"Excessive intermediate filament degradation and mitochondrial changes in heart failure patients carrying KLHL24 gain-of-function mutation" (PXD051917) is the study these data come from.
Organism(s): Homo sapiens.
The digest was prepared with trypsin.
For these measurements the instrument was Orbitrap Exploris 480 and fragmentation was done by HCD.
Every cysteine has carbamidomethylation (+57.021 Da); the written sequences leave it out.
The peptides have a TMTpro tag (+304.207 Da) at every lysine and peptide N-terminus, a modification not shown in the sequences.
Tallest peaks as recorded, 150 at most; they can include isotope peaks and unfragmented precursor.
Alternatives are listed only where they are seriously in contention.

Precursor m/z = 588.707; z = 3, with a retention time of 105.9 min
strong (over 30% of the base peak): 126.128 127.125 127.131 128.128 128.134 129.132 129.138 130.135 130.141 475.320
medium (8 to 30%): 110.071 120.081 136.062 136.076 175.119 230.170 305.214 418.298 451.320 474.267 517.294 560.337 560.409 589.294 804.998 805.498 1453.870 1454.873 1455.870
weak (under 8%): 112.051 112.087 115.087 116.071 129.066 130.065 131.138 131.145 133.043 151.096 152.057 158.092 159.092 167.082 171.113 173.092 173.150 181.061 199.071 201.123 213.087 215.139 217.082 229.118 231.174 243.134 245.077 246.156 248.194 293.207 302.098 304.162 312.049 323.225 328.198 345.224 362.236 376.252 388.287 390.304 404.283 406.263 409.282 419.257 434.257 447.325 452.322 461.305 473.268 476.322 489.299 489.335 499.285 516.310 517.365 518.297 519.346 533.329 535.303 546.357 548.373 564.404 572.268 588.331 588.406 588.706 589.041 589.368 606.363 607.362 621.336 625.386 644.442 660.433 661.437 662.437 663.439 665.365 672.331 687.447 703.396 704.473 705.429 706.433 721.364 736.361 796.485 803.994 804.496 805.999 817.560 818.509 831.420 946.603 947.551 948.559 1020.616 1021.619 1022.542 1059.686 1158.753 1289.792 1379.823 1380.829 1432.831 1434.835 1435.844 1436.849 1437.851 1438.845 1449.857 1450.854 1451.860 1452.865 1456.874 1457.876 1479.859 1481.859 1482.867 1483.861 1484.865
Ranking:
  GLMVLELPKR	confident, 99%
Modified residues: only the fixed ones; Formula: C68[13C]14H144N16[15N]4O19S; Source protein: Nuclear pore complex protein Nup88 (NUP88, Q99567); Residues: 130-139; Organism: Homo sapiens
Fragment matches: imm R-NH3 at 112.087; reporter at 126.128; reporter at 127.125; reporter at 127.131; reporter at 128.128; reporter at 128.134; reporter at 129.132; reporter at 129.138; reporter at 130.135; reporter at 130.141; reporter at 131.138; reporter at 131.145; y1-NH3+ at 158.092; y1+ at 175.119; tag ion at 305.214; b1+ at 362.236; y4++ at 409.282; a2+ at 447.325; b2+ at 475.320; b2+ isotope at 476.322; precursor+++ at 588.706; precursor+++ isotope at 589.041; b3+ at 606.363; b3+ isotope at 607.362; y3-NH3+ at 687.447; y3+ at 704.473; b4+ at 705.429; b4+ isotope at 706.433; y4+ at 817.560; b5+ at 818.509; y5+ at 946.603; b6+ at 947.551; b6+ isotope at 948.559; y6+ at 1059.686; y7+ at 1158.753; y8+ at 1289.792